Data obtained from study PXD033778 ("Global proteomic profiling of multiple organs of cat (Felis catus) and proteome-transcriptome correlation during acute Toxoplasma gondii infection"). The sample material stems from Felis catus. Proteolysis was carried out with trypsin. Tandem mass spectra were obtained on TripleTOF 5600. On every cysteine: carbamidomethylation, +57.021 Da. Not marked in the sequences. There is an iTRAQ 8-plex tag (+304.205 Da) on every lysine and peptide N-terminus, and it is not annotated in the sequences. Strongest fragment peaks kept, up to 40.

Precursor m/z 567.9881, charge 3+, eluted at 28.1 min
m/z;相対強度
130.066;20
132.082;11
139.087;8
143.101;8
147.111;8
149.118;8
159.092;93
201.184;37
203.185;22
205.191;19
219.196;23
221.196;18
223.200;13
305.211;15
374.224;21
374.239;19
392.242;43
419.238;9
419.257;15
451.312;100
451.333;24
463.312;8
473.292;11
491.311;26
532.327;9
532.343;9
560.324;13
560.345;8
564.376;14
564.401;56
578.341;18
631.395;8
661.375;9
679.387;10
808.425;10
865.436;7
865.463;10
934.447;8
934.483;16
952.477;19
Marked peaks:
451.31 → y1 +K
564.40 → y2 +L
419.26 → y4^2+ +SW
392.24 → b1 +S
491.31 → b2 +V
578.34 → b3 +S
679.39 → b4 +T
808.43 → b5 +E
865.46 → b6 +G
952.48 → b7 +S
473.29 → b2-H2O
560.35 → b3-H2O
661.38 → b4-H2O
934.48 → b7-H2O
463.31 → a2
159.09 → W immonium
305.21 → whole tag
Suggested sequence: SVSTEGSWLK, very high
Monoisotopic mass: 1700.9559 Da; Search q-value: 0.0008